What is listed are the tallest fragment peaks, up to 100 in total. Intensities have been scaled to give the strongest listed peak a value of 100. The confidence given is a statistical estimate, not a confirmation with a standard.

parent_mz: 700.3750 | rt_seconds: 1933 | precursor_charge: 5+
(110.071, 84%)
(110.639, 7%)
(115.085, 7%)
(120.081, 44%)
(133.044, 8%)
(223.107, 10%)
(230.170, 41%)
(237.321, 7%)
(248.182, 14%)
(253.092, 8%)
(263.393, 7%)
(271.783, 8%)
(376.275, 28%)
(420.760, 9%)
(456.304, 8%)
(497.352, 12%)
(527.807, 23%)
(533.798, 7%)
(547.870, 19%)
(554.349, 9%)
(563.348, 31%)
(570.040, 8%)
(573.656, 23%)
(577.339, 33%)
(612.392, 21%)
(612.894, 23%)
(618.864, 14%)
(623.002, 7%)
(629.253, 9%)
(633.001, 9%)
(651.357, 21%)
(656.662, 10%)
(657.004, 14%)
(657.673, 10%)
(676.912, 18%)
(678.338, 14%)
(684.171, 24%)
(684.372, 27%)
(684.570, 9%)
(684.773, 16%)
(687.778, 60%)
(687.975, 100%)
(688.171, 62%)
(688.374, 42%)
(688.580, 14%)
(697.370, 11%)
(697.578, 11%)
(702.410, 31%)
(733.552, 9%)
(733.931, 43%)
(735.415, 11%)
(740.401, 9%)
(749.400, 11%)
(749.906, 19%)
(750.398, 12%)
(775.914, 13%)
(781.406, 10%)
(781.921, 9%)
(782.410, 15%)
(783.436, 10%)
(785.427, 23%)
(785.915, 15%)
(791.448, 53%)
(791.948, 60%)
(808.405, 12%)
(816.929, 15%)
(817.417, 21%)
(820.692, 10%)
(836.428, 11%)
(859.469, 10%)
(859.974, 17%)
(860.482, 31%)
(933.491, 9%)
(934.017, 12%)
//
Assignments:
* 376.275 = y1 +K(tmt)
* 497.352 = y4 2+ +FLK(tmt)
* 547.870 = y5 2+ +T
* 612.392 = y6 2+ +E
* 676.912 = y7 2+ +E
* 733.931 = y8 2+ +N
* 791.448 = y9 2+ +D
* 859.974 = y10 2+ +H
* 573.656 = y10 3+
* 420.760 = b5 2+
* 527.807 = b7 2+ +VD
* 577.339 = b8 2+ +V
* 781.406 = b11 2+ +M(ox)C(cam)T
* 816.929 = b12 2+ +A
* 808.405 = b12-NH3 2+
* 110.071 = immonium H
* 120.081 = immonium F
* 133.044 = immonium C(cam)
* 230.170 = intact tag
* 612.894 = y6 2+ M+1
* 791.948 = y9 2+ M+1
* 860.482 = y10 2+ M+1
Candidate peptides:
1) (tmt)-LVRP(ox)EVDVM(ox)C(cam)TAFHDNEETFLK(tmt)K(tmt) (70%)
Measured neutral mass: 3496.839 Da

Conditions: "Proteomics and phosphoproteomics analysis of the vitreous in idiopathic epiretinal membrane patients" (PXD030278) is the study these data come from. Derived from Homo sapiens. Sample details: material: vitreous humor. Digestion was done with trypsin. Run on Orbitrap Exploris 480, fragmented with HCD.